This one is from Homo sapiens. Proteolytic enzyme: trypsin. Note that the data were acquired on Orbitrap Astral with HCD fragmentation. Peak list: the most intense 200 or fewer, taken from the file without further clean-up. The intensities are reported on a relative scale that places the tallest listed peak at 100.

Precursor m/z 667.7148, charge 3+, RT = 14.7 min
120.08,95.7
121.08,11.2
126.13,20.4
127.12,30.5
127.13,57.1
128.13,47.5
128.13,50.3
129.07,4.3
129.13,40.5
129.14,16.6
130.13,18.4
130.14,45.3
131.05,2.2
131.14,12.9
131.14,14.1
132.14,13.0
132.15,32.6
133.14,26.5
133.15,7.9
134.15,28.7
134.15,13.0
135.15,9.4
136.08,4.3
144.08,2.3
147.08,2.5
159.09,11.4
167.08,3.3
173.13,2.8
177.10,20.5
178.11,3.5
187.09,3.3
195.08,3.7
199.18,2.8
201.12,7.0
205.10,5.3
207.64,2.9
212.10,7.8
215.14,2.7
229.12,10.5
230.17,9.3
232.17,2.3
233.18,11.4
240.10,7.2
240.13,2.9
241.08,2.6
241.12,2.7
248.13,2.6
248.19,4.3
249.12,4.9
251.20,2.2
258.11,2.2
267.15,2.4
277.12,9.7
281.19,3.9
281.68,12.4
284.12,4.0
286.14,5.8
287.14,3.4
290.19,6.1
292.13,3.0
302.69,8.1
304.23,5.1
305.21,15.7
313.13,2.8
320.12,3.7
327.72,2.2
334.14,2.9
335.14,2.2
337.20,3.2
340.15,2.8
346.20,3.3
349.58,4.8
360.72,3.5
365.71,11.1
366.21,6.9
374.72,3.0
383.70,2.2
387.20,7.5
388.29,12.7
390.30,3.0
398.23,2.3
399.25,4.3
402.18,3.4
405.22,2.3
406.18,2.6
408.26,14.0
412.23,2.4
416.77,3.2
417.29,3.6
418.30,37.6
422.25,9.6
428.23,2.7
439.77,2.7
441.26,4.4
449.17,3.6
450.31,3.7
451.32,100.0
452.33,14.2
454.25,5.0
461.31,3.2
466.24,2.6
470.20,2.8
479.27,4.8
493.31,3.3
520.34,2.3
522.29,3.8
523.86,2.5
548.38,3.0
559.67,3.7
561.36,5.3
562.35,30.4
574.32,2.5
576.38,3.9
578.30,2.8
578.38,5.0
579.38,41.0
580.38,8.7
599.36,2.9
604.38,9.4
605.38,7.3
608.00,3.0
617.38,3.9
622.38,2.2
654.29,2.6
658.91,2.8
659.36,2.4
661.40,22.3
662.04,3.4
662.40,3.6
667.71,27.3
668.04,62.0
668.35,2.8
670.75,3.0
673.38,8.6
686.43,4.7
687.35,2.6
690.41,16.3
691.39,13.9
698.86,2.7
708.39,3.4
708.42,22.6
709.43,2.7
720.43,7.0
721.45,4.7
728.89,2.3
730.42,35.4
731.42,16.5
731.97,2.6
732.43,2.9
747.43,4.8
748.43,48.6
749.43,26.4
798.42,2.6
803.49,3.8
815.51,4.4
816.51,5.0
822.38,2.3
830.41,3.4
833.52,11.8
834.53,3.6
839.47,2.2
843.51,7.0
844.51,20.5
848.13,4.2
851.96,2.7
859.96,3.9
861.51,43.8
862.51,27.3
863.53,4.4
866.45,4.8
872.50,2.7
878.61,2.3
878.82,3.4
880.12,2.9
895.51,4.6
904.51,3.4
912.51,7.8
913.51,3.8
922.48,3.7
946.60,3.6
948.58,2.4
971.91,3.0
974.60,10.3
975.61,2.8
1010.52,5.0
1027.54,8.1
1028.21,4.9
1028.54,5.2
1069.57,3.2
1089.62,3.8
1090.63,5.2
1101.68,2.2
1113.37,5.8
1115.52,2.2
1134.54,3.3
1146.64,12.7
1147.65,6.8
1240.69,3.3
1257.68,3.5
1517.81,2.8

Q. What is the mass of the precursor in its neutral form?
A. The neutral mass is 2000.123 Da, from (m/z − 1.00728) × 3.

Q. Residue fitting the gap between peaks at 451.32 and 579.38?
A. The interval measures 128.06 and matches glutamine (Q), residue mass 128.06.

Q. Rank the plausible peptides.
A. [+304.2071]-LWGSLLDGFEQK[+304.2071] - firm

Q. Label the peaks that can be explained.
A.
120.08	imm F
121.08	imm F isotope
126.13	tag reporter
127.12	tag reporter
127.13	tag reporter
128.13	tag reporter
128.13	tag reporter
129.13	tag reporter
129.14	tag reporter
130.13	tag reporter
130.14	tag reporter
131.14	tag reporter
131.14	tag reporter
132.14	tag reporter
132.15	tag reporter
133.14	tag reporter
133.15	tag reporter
134.15	tag reporter
134.15	tag reporter
135.15	tag reporter
159.09	imm W
177.10	int GF-CO
178.11	int GF-CO isotope
201.12	int SL
205.10	int GF
229.12	int LD
249.12	int FE-CO
277.12	int FE
281.68	y2-NH3 2+
286.14	int LDG
290.19	y2 2+
305.21	intact tag
320.12	int DGF
334.14	int GFE
346.20	y3-NH3 2+
390.30	a1
418.30	b1
449.17	int DGFE
451.32	y1
452.33	y1 isotope
562.35	y2-NH3
576.38	a2
579.38	y2
580.38	y2 isotope
604.38	b2
605.38	b2 isotope
661.40	b3
662.04	precursor-NH3 3+
662.40	b3 isotope
667.71	precursor 3+
668.04	precursor 3+ isotope
690.41	y3-H2O
691.39	y3-NH3
708.42	y3
709.43	y3 isotope
720.43	a4
730.42	b4-H2O
731.42	b4-H2O isotope
732.43	b4-H2O 2nd isotope
748.43	b4
749.43	b4 isotope
833.52	a5
834.53	a5 isotope
843.51	b5-H2O
861.51	b5
862.51	b5 isotope
912.51	y5
913.51	y5 isotope
946.60	a6
974.60	b6
975.61	b6 isotope
1027.54	y6
1028.54	y6 isotope
1089.62	b7
1090.63	b7 isotope
1146.64	b8
1147.65	b8 isotope

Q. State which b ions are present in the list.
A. b1, b2, b3, b4, b5, b6, b7 and b8.

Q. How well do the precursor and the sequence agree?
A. The deviation from the calculated m/z of 667.7149 is -0.1 ppm.